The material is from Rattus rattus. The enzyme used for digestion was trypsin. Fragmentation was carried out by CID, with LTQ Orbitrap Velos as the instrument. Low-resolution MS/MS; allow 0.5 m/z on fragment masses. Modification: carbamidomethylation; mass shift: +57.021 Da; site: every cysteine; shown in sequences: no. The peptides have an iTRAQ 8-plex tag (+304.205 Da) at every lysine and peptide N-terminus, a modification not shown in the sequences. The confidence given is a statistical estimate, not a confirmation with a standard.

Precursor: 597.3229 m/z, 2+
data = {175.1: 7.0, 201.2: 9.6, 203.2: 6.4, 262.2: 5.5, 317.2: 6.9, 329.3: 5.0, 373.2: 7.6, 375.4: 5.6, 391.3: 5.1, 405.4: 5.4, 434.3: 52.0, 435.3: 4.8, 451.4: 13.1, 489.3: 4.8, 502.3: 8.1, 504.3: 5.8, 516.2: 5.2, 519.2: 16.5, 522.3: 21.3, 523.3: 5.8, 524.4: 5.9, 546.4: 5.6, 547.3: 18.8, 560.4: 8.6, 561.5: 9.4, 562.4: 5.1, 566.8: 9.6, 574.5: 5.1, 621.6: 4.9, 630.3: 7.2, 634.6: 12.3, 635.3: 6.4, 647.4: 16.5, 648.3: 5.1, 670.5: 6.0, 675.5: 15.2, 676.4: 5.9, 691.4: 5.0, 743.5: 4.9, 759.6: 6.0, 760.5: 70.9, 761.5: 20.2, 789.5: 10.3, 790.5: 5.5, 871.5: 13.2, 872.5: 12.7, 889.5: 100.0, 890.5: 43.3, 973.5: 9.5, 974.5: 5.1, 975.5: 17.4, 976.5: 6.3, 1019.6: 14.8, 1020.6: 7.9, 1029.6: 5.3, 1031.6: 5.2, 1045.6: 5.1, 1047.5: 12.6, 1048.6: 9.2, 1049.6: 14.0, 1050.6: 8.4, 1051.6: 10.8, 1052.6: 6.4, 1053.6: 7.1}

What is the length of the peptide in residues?
Residues: 7.

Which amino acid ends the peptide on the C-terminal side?
Arginine, i.e. R.

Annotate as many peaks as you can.
* 175.1 = y1 +R
* 405.4 = y3 +TE
* 519.2 = y4 +N
* 647.4 = y5 +Q
* 760.5 = y6 +L
* 434.3 = b1 +E
* 547.3 = b2 +L
* 675.5 = b3 +Q
* 789.5 = b4 +N
* 1019.6 = b6 +TE
* 502.3 = y4-NH3
* 630.3 = y5-NH3
* 435.3 = b1 isotope
* 648.3 = y5 isotope
* 676.4 = b3 isotope
* 761.5 = y6 isotope
* 790.5 = b4 isotope
* 1020.6 = b6 isotope

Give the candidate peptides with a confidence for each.
ELQNTER
ID confidence: very strong